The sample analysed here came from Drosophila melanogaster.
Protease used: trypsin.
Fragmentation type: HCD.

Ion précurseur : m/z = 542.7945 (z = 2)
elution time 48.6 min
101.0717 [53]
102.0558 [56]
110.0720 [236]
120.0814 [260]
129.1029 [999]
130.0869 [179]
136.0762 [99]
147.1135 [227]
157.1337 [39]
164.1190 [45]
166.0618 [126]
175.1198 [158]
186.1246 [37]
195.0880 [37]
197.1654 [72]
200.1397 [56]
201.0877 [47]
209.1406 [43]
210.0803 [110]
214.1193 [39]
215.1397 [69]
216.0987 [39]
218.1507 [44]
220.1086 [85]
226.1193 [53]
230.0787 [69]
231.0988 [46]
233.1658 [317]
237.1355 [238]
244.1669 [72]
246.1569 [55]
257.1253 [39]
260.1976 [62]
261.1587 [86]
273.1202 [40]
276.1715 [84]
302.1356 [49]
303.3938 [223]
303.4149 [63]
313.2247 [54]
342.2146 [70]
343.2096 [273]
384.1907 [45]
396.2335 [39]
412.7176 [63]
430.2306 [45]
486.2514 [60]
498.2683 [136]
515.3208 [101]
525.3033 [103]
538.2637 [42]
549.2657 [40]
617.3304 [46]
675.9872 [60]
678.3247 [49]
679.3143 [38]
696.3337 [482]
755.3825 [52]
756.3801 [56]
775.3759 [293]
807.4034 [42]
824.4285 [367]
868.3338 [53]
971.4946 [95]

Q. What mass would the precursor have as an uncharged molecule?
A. 1083.574 Da, obtained as 2 × (m/z − 1.00728).

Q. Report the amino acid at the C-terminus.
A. K, that is, lysine.

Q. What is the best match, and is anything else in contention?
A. IFKGTNYNK, probability 99%

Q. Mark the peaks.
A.
y1: 147.11
y4: 538.26
y6: 696.33
y8: 971.49
y8++: 486.25
b2: 261.16
b7: 824.43
b7++: 412.72
y1-H2O: 129.10
y1-NH3: 130.09
y6-H2O: 678.32
y6-NH3: 679.31
b7-NH3: 807.40
a2: 233.17
int(GTN): 273.12
imm. F: 120.08
imm. Y: 136.08